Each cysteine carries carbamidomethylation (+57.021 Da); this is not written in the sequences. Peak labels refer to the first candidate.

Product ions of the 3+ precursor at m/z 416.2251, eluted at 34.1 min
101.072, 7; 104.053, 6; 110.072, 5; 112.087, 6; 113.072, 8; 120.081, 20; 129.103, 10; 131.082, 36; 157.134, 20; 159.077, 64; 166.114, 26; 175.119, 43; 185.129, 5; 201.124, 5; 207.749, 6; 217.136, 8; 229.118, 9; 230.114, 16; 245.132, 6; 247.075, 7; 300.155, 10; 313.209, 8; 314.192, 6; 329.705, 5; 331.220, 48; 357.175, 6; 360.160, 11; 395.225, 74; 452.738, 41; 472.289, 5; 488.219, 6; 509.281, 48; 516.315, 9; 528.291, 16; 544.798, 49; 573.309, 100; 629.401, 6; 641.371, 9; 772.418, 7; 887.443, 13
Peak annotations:
175.119	y1
331.220	y2
166.114	y2²⁺
329.705	y5²⁺
395.225	y6²⁺
452.738	y7²⁺
509.281	y8²⁺
544.798	y9²⁺
573.309	y10²⁺
159.077	b2
230.114	b3
313.209	y2-H2O
314.192	y2-NH3
528.291	y4-NH3
641.371	y5-NH3
772.418	y6-NH3
887.443	y7-NH3
131.082	a2
157.134	int. AI-CO
185.129	int. AI
201.124	int. ID-CO
217.136	int. MI-CO
229.118	int. ID
245.132	int. MI
247.075	int. DM
300.155	int. AID
357.175	int. GAID
360.160	int. IDM
104.053	imm(M)
112.087	imm(R-NH3)
First choice: TGAIDMIVDRR (prob. 99%)
Monoisotopic mass: 1245.6500 Da
Cleavages seen: 8 of 10
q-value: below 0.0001
Neutral mass: 1245.653 Da
Order not shown by the fragments: I7-D9

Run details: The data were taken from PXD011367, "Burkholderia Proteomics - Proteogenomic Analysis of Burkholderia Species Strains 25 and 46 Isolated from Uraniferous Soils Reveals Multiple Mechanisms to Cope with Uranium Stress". Material from Burkholderia sp. H5.7(2011) was analysed. Recorded for this sample: strain: SRS-46; genome: SAMN08567954; material: cells; treatment: untreated (no uranium); dose: 0 µM uranium; time: 1 day; medium: 4 M medium with 0.04% yeast extract. The protein sample was treated with trypsin for digestion. Instrument used: Q Exactive.